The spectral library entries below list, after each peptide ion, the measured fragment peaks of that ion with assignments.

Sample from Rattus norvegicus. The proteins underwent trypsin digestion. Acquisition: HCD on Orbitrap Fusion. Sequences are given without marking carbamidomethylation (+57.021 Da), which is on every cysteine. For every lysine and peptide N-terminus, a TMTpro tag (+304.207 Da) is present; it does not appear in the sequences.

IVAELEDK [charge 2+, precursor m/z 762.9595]
120.081 4
136.076 7
156.077 3
158.092 2
167.081 2
169.097 2
171.113 3 internal VA
173.149 5
173.498 14
173.503 6
175.119 10
175.156 2
178.166 2
179.169 3
226.118 2
228.135 2
230.170 40
232.177 12
233.180 13
235.119 2
248.194 3
251.204 2
258.108 3
288.203 3
300.155 3 internal VAE
304.230 3
305.214 55 intact tag
323.225 7
332.161 2
348.257 3
362.235 3
372.733 2
373.234 3
376.250 3
376.288 7
388.288 13
390.210 3
390.304 44 a1+
392.247 3
404.283 17
406.262 14
417.295 2
418.298 100 b1+
420.241 3
434.257 4
450.317 5
451.320 87 y1+
483.257 2
489.372 5 a2+
501.785 3
505.331 5
517.367 58 b2+
548.372 3
566.347 27 y2+
574.351 4
588.404 29 b3+
626.308 38
632.393 7
635.896 8
645.389 15
650.404 3
677.379 3 y3-H2O+
689.454 3 a4+
695.389 19 y3+
717.447 46 b4+
721.404 3
731.479 2
744.459 6
745.411 3
753.955 5 prec-H2O++
792.442 7
808.473 25 y4+
830.531 17 b5+
878.460 2
891.510 3
919.505 3 y5-H2O+
937.515 13 y5+
959.573 14 b6+
1008.553 26 y6+
1074.601 20 b7+
1091.630 3
1092.610 5
1097.501 4
1107.622 25 y7+
1132.609 3
1140.625 2
1220.705 6
1275.311 2
1295.749 5
1347.764 3
1350.780 4
1352.782 3
1363.779 7
1364.777 17
1365.778 24
1367.785 10
1368.790 22
1369.795 28
1370.706 2
1370.795 30
Confidence: near certain, 99%

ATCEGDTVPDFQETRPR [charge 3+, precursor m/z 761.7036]
120.081 8 imm(F)
173.128 9
173.500 15
175.119 19 y1+
185.092 5 internal PD-CO
199.071 12 internal DT-H2O
213.087 25 internal PD
217.082 6 internal DT
230.170 10
233.180 5
238.661 4
255.145 7 y2-NH3+
256.093 13 internal GDT-H2O
262.085 10 internal TC
264.658 5
265.164 28 y4++
272.172 34 y2+
274.103 5 internal GDT
276.134 7 internal FQ
284.088 6 internal EGD-H2O
290.080 8 internal CE
302.098 4 internal EGD
305.214 10 intact tag
310.163 13
338.185 12
347.102 5 internal CEG
348.256 10 a1+
360.155 5 internal PDF
373.219 4
376.251 38 b1+
383.690 9
391.128 4 internal TCE
393.715 7 y6++
412.200 6
428.273 5 y3+
459.288 9 b2-H2O+
462.129 4 internal CEGD
467.248 100 y7++
477.299 43 b2+
488.213 7 internal PDFQ
511.232 5
512.293 8 y4-NH3+
520.238 11
529.320 18 y4+
546.320 12
563.176 7
564.283 5 y9-H2O++
564.776 13 y9-NH3++
573.288 68 y9++
609.335 8 a3+
617.256 5 internal PDFQE
623.324 7
637.329 32 b3+
641.336 10 y5-NH3+
651.835 5
658.362 6 y5+
661.325 4
662.325 6
673.346 24 y11++
673.847 28 y11++ isotope
738.376 8 a4+
756.366 4
759.372 8 y13++
759.871 8 y13++ isotope
766.372 25 b4+
769.394 8 y6-NH3+
777.389 8
786.421 9 y6+
823.393 17 b5+
873.455 4
874.459 6
891.466 7
916.464 18 y7-NH3+
933.489 37 y7+
938.420 55 b6+
954.431 4 y16++
954.931 7 y16++ isotope
989.468 19
995.440 7
1021.456 17 b7-H2O+
1031.486 10 y8-NH3+
1039.467 25 b7+
1042.477 4
1048.516 5 y8+
1053.473 5
1053.976 8
1055.484 9
1061.483 7
1061.984 29
1063.991 30
1078.489 5
1085.535 14
1103.545 15
1110.536 6 a8+
1111.533 7 a8+ isotope
1127.557 10 y9-H2O+
1128.545 43 y9-NH3+
1138.535 6 b8+
1145.568 49 y9+
1345.686 5 y11+
Confidence: near certain, 99%

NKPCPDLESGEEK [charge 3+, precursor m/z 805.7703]
173.498 31
173.503 7
175.119 5
175.156 5
176.160 6
179.170 9
212.103 9
213.087 11 internal PD
230.096 5 internal PC-CO
230.170 59
232.177 17
233.180 36
248.194 6
258.091 12 internal PC
304.211 6
305.214 70 intact tag
323.225 10
327.166 6
387.284 5
388.288 54
391.263 9 a1+
401.216 4
404.281 5
412.286 17
418.298 16
419.257 37 b1+
420.242 5
426.283 46 b2++
436.284 11
451.320 66 y1+
455.213 6 internal PDLE
470.170 7 internal PCPD
476.315 19
509.320 9
540.827 26
548.372 23
554.825 38 b4++
559.298 6
562.352 5 y2-H2O+
568.312 5
573.295 7
580.362 29 y2+
603.831 11
624.874 5
627.417 6
646.374 4
648.404 5
660.368 22
660.865 100 b6++
690.423 13
694.434 15
701.452 6
709.404 10 y3+
717.408 20 b7++
717.465 5
719.422 5
749.413 13
749.916 34
758.008 12
766.426 28 y4+
767.931 6
781.928 28 b8++
784.985 13
788.482 5
795.503 5
799.763 6 prec-H2O+++
811.446 6
823.565 8 a2+
825.943 6
851.558 32 b2+
853.458 58 y5+
904.477 7
918.479 6 b11++
948.508 4
951.517 7
964.489 10 y6-H2O+
968.573 15
982.500 27 y6+
999.028 9 y12++
1056.048 5
1080.649 6 a4+
1093.565 9
1095.584 26 y7+
1108.642 7 b4+
1119.580 13
1127.586 13
1128.083 49
1136.667 4
1145.590 5
1159.588 6
1160.588 9
1161.587 10
1163.597 6
1164.603 6
1166.604 4
1210.610 5 y8+
1307.665 23 y9+
1320.714 6 b6+
1546.736 5 y11-H2O+
1564.747 27 y11+
Confidence: near certain, 99%